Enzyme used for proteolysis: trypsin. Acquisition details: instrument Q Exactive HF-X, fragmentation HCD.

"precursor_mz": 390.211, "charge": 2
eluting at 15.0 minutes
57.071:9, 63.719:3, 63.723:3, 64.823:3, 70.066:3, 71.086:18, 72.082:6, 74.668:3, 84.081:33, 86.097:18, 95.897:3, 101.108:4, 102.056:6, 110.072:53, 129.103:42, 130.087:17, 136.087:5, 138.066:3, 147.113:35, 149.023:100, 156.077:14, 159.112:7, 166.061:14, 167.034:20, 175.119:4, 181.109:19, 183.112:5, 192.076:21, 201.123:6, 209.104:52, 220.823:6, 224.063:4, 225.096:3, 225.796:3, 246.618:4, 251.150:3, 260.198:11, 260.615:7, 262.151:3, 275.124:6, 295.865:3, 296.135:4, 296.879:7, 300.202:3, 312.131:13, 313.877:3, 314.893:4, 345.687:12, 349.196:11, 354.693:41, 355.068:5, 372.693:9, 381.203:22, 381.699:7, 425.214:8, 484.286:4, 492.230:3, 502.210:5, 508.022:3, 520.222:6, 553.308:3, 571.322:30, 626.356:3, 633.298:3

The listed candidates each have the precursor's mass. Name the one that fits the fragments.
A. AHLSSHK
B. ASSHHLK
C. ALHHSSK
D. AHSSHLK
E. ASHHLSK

Choice D (AHSSHLK).

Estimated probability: 0.95
Identified fragments:
- K-NH3 immonium, 84.08
- L/I immonium, 86.10
- K immonium, 101.11
- H immonium, 110.07
- y1-H2O, 129.10
- y1-NH3, 130.09
- y1, 147.11
- a2, 181.11
- b2, 209.10
- int HS, 225.10
- int HL, 251.15
- y2, 260.20
- b5(2+), 260.62
- b3, 296.14
- int HSS, 312.13
- y6-H2O(2+), 345.69
- y6(2+), 354.69
- precursor-H2O(2+), 381.20
- precursor-NH3(2+), 381.70
- int SSHL, 425.21
- y4, 484.29
- a5, 492.23
- b5-H2O, 502.21
- b5, 520.22
- y5-H2O, 553.31
- y5, 571.32
- b6, 633.30